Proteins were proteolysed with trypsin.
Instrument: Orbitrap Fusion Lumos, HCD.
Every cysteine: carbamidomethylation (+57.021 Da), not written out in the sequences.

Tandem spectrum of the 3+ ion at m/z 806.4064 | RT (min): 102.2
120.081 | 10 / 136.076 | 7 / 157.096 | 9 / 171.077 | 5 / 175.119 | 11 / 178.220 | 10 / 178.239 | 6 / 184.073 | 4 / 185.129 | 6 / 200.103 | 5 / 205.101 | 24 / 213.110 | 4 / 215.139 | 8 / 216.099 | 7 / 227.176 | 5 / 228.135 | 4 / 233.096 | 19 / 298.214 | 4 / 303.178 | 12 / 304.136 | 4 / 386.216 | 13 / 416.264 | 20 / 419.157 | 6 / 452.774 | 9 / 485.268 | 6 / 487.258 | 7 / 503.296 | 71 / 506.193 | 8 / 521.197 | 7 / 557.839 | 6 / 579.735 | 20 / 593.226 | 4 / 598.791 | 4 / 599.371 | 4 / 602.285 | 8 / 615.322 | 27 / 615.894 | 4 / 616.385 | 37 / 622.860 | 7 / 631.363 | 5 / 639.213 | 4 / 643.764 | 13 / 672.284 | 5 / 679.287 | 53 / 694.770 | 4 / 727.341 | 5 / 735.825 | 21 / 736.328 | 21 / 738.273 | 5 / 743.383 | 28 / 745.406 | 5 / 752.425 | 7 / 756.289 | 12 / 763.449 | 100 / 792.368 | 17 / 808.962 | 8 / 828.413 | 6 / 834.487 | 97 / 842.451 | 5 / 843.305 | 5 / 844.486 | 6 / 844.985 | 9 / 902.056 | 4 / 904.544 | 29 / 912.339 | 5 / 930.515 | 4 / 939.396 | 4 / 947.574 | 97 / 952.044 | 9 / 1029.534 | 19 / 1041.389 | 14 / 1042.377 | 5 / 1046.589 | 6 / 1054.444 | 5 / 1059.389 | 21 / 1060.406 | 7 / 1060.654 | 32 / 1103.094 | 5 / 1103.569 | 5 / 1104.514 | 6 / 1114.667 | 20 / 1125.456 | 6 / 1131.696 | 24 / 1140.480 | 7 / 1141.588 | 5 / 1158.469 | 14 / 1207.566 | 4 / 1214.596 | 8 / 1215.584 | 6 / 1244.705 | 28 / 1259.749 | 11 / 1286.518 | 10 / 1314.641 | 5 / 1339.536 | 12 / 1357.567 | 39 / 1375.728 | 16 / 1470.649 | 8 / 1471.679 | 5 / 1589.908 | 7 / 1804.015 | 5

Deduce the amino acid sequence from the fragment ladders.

Converting the precursor at m/z 806.4064 (3+) to neutral mass gives 2416.197 Da.

y fragments, read from the C-terminus, starting with one water and one proton (19.018):
y1 175.119: +156.101 = R
y2 303.178: +128.059 = Q
y3 416.264: +113.086 = L/I
y4 503.296: +87.032 = S
y5 616.385: +113.089 = L/I
y6 763.449: +147.064 = F
y7 834.487: +71.038 = A
y8 947.574: +113.087 = L/I
y9 1060.654: +113.080 = L/I
y10 1131.696: +71.042 = A
y11 1259.749: +128.053 = Q
Mass difference, last y ion to MH+: 1157.46 = a gap of unknown composition

The b ions, taken from the N-terminus, build up from a proton (1.007):
b2 233.096: +232.089 = maybe M + T; order not shown
b3 304.136: +71.040 = A
b4 419.157: +115.021 = D
b5 506.193: +87.036 = S
b6 593.226: +87.033 = S
b7 756.289: +163.063 = Y
b? 1059.389: +303.100 = a gap of unknown composition
b? 1158.469: +99.080 = V
b? 1286.518: +128.049 = Q
b? 1357.567: +71.049 = A
b? 1470.649: +113.082 = L/I

Putting the steps together: [gap 232.089]ADSSY[gap 303.100]VQALLAFLSLQR. This is not a full sequence. L stands for leucine or isoleucine, which have the same mass.

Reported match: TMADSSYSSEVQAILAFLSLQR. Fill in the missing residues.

232.089 Da is TM, whose residues add up to 232.088.
303.100 Da is SSE, whose residues add up to 303.107.
The peptide's calculated mass is 2416.194 Da.

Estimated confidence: firm, 99%
Ion assignments: [(120.081, "imm F"), (136.076, "imm Y"), (175.119, "y_1"), (185.129, "int(AI)"), (200.103, "int(QA)"), (205.101, "a_2"), (227.176, "int(IL)"), (228.135, "int(VQ)"), (233.096, "b_2"), (298.214, "int(AIL)"), (303.178, "y_2"), (304.136, "b_3"), (416.264, "y_3"), (419.157, "b_4"), (503.296, "y_4"), (506.193, "b_5"), (557.839, "y_10-NH3^2"), (593.226, "b_6"), (616.385, "y_5"), (738.273, "b_7-H2O"), (756.289, "b_7"), (763.449, "y_6"), (834.487, "y_7"), (912.339, "b_9-H2O"), (947.574, "y_8"), (1041.389, "b_10-H2O"), (1059.389, "b_10"), (1060.654, "y_9"), (1114.667, "y_10-NH3"), (1131.696, "y_10"), (1158.469, "b_11"), (1259.749, "y_11"), (1286.518, "b_12"), (1339.536, "b_13-H2O"), (1357.567, "b_13"), (1470.649, "b_14")]